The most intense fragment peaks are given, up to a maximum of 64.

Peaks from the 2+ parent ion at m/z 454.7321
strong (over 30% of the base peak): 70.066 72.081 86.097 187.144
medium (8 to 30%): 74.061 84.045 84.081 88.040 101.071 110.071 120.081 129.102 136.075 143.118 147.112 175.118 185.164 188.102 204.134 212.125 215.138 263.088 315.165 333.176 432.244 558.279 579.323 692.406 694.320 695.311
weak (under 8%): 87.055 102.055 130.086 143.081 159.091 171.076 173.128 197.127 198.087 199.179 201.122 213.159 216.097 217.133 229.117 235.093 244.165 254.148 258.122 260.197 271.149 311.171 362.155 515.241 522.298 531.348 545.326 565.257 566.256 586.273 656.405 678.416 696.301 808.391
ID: TLC[+45.9877]LVEGK
Reliability: 0.99
Modifications: methylthio (MMTS) blocking on C3; Precursor mass error: -1.2 ppm; Matched intensity: 61%; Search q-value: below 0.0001; Protein: Phosphoribomutase (PRM15, Q03262); Protein positions: 270-277; Measured neutral mass: 907.450 Da; Order taken from the database: T1-L2
Assignments: 72.08 is Imm-V; 74.06 is a1; 84.05 is Imm-E-H2O; 84.08 is Imm-K-NH3; 86.10 is Imm-L/I; 102.06 is Imm-E; 129.10 is y1-H2O; 130.09 is y1-NH3; 147.11 is y1; 185.16 is int LV-CO; 187.14 is a2; 197.13 is b2-H2O; 201.12 is int VE-CO; 204.13 is y2; 213.16 is int LV; 215.14 is b2; 229.12 is int VE; 235.09 is int LC[+45.9877]-CO; 263.09 is int LC[+45.9877]; 315.17 is y3-H2O; 333.18 is y3; 362.16 is int C[+45.9877]LV; 432.24 is y4; 545.33 is y5; 558.28 is b5-H2O; 694.32 is y6
Likely also present: NRPM[+15.9949]APFGTIIK (3+, m/z 454.25): 260.20 is y2; 271.15 is b2; 515.24 is b4; 531.35 is y5; 586.27 is b5; 678.42 is y6

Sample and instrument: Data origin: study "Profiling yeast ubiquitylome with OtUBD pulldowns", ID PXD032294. organism=Saccharomyces cerevisiae. Proteins were subjected to digestion with trypsin. Note that the instrument was Q Exactive.